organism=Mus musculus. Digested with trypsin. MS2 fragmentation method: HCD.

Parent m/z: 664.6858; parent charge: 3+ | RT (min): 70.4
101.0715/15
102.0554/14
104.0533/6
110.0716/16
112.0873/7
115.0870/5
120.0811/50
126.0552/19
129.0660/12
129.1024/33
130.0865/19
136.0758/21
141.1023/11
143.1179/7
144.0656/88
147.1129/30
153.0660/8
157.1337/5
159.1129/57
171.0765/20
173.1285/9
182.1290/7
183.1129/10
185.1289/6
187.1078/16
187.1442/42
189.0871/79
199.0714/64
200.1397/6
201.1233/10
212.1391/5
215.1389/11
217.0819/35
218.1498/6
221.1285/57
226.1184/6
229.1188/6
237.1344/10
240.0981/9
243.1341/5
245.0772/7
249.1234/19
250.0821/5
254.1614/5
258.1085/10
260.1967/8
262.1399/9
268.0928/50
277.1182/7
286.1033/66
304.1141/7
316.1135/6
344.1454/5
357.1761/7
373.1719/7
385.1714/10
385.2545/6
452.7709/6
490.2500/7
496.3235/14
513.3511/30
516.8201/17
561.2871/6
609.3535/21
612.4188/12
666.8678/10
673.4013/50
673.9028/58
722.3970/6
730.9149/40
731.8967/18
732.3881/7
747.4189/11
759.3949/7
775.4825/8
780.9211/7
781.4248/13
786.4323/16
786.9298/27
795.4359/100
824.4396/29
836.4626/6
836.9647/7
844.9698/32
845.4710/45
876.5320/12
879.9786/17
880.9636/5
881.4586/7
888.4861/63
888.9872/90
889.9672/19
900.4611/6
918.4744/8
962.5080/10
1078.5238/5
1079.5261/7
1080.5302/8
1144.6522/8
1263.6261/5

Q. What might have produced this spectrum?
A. DTSVEDALERTYVPRLK, 99%

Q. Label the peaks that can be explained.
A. 147.1129: y1 | 260.1967: y2 | 513.3511: y4 | 612.4188: y5 | 775.4825: y6 | 876.5320: y7 | 516.8201: y8++ | 673.4013: y11++ | 730.9149: y12++ | 795.4359: y13++ | 844.9698: y14++ | 888.4861: y15++ | 217.0819: b2 | 304.1141: b3 | 129.1024: y1-H2O | 130.0865: y1-NH3 | 200.1397: y3-NH3++ | 496.3235: y4-NH3 | 1144.6522: y9-NH3 | 722.3970: y12-NH3++ | 786.4323: y13-H2O++ | 786.9298: y13-NH3++ | 836.4626: y14-NH3++ | 879.9786: y15-NH3++ | 199.0714: b2-H2O | 286.1033: b3-H2O | 385.1714: b4-H2O | 189.0871: a2 | 157.1337: internal-AL-CO | 159.1129: internal-SV-CO | 185.1289: internal-AL | 187.1078: internal-SV | 201.1233: internal-VE-CO | 215.1389: internal-LE-CO | 229.1188: internal-VE | 243.1341: internal-LE | 245.0772: internal-ED | 254.1614: internal-PR | 316.1135: internal-EDA | 344.1454: internal-VED | 102.0554: imm(E) | 112.0873: imm(R-NH3) | 136.0758: imm(Y) | 673.9028: y11++ M+1 | 836.9647: y14-NH3++ M+1 | 845.4710: y14++ M+1 | 888.9872: y15++ M+1

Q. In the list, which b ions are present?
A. b2 and b3.

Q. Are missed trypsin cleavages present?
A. 2, namely after R10 and R15.

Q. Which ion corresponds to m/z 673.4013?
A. Assignment for m/z 673.4013: y11++, i.e. the last 11 residues (ALERTYVPRLK), charge 2+.